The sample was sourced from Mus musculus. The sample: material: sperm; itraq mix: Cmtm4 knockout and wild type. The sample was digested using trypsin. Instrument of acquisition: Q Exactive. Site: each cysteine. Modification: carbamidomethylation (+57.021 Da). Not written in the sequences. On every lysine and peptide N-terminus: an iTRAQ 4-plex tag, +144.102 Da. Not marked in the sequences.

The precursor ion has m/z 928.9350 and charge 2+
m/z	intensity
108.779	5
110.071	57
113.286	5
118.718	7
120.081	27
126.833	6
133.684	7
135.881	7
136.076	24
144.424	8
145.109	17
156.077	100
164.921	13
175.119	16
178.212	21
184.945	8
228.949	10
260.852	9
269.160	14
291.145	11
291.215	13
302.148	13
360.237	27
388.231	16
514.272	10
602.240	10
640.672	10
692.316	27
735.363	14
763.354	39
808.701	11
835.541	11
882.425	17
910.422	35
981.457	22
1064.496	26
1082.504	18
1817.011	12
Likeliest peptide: SGVGSCAFATVEDYLH
Conf.: 0.99
Also possible: none in contention
Modifications: only the fixed ones | Chemical formula: C78[13C]3H121N20[15N]O27S | Theoretical neutral mass: 1855.8532 Da | Mass error: +1.2 ppm | Intensity explained: 69% | Cleavages seen: 8 of 15 | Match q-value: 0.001 | Protein: Ran-binding protein 9 (Ranbp9, P69566) | Taxon: Mus musculus | Stretches of unproven order: S1-V3, G4-C6, V11-Y14
Fragment ions: 110.071 (immonium H) | 120.081 (immonium F) | 136.076 (immonium Y) | 145.109 (cleaved tag) | 156.077 (y1) | 269.160 (y2) | 360.237 (a3) | 388.231 (b3) | 514.272 (b5-H2O) | 692.316 (b6) | 735.363 (a7) | 763.354 (b7) | 882.425 (a8) | 910.422 (b8) | 981.457 (b9) | 1064.496 (b10-H2O) | 1082.504 (b10)